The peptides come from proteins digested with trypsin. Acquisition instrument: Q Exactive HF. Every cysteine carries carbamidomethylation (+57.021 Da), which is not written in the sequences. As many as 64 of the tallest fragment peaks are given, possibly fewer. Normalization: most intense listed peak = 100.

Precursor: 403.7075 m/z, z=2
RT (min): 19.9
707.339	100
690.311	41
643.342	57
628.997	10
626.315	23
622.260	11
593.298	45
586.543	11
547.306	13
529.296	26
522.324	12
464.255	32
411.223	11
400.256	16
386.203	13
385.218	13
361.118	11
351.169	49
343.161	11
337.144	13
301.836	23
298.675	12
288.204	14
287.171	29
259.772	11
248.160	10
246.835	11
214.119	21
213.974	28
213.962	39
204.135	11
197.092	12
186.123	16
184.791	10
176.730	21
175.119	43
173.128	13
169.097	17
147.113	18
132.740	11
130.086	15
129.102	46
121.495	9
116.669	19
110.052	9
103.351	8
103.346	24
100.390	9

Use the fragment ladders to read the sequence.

The precursor has m/z 403.7075 and charge 2+, which gives a neutral mass of 805.400 Da.

y series (read from the C-terminus; start 19.018, water plus a proton):
y1 147.113: +128.095 = K
y2 204.135: +57.022 = G
y3 351.169: +147.034 = M(+15.99)
y4 464.255: +113.086 = L/I
y5 593.298: +129.043 = E
y6 707.339: +114.041 = N
What is left from the last y ion to MH+: 99.07 = V

b ladder, read from the N-terminal end, beginning with a proton (1.007):
b2 214.119: +213.112 = possibly G + R, or N + V (order not shown)
b3 343.161: +129.042 = E

Peptide matched to the spectrum: VNEIM(ox)GK, computed mass 805.400 Da. The steps do not tell L from I, so the letters chosen there are not shown by the ladders.

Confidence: firm
Labelled peaks: 707.34 y6, 643.34 y6-CH4SO, 351.17 y3, 129.10 y1-H2O, 593.30 y5, 690.31 y6-NH3, 464.26 y4, 287.17 y3-CH4SO, 529.30 y5-CH4SO, 214.12 b2, 147.11 y1, 186.12 a2, 400.26 y4-CH4SO, 130.09 y1-NH3, 197.09 b2-NH3, 343.16 b3, 204.14 y2